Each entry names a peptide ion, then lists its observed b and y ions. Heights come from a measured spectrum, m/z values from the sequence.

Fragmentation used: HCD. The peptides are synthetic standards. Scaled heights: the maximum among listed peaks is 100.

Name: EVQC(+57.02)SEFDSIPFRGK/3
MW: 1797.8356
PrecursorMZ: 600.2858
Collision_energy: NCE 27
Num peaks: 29
147.113 2 y1
204.134 2 y2
229.118 7 b2
254.156 1 y4++
302.682 28 y5++
357.177 3 b3
359.224 2 y6++
360.235 1 y3
402.740 2 y7++
460.253 3 y8++
507.304 4 y4
517.208 1 b4
533.788 10 y9++
598.309 11 y10++
604.357 100 y5
641.825 43 y11++
717.441 4 y6
721.840 68 y12++
733.282 3 b6
785.870 31 y13++
804.473 11 y7
835.404 2 y14++
880.351 1 b7
919.500 6 y8
995.378 1 b8
1066.568 5 y9
1082.410 2 b9
1195.611 1 y10
1282.643 2 y11

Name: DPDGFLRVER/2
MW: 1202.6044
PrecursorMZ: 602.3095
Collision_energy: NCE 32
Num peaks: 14
175.119 10 y1
213.087 1 b2
304.162 1 y2
328.114 1 b3
336.711 1 y5++
385.135 1 b4
403.230 1 y3
438.756 38 y7++
496.270 3 y8++
532.204 1 b5
544.796 100 y9++
876.505 1 y7
991.532 1 y8
1029.500 3 b9

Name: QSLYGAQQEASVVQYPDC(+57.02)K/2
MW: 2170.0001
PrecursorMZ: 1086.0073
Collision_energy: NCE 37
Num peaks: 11
147.113 3 y1
216.098 18 b2
307.143 72 y2
329.182 20 b3
422.170 16 y3
519.223 100 y4
682.286 40 y5
810.345 5 y6
909.413 12 y7
1008.482 3 y8
1095.514 4 y9

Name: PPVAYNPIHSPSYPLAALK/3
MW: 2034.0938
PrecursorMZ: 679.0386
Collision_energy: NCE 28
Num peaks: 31
147.113 26 y1
195.113 6 b2
260.197 17 y2
294.181 10 b3
331.234 8 y3
365.218 8 b4
480.282 24 y9++
495.264 94 b9++
523.798 10 y10++
528.282 7 b5
538.780 100 b10++
592.327 60 y11++
612.408 17 y6
642.325 60 b6
648.869 6 y12++
697.396 9 y13++
712.354 14 b13++
739.377 6 b7
775.471 7 y7
817.422 12 b15++
852.461 65 b8
852.941 14 b16++
871.467 27 y16++
888.459 30 b17++
921.001 16 y17++
959.556 90 y9
969.528 30 y18++
989.520 11 b9
1046.588 53 y10
1076.552 7 b10
1183.647 29 y11

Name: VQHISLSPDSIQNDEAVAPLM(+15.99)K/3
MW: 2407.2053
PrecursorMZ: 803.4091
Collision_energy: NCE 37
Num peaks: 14
147.113 27 y1
228.134 16 b2
294.148 40 y2
365.193 65 b3
478.277 35 b4
504.285 100 y4
565.309 22 b5
575.322 45 y5
674.391 11 y6
678.393 14 b6
745.428 11 y7
765.425 36 b7
1064.537 14 b10
1103.540 9 y10

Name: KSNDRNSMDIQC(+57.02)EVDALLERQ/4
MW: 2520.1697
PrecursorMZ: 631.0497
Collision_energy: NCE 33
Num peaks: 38
147.076 70 y1
216.134 1 b2
223.106 1 b4++
273.156 8 y4++
301.156 1 b5++
303.178 20 y2
329.698 6 y5++
365.216 1 y6++
401.694 1 b7++
430.535 5 b11+++
432.220 62 y3
445.204 3 b4
467.214 4 b8++
472.264 1 y8++
483.878 6 b12+++
524.727 47 b9++
526.893 2 b13+++
545.304 100 y4
581.269 44 b10++
645.299 68 b11++
658.388 40 y5
715.348 1 b6
725.314 23 b12++
729.425 35 y6
789.835 47 b13++
802.380 2 b7
839.370 6 b14++
844.452 60 y7
896.883 20 b15++
932.402 10 b16++
933.421 8 b8
943.521 15 y8
988.944 4 b17++
1048.448 7 b9
1072.563 2 y9
1161.532 5 b10
1232.594 2 y10
1289.590 2 b11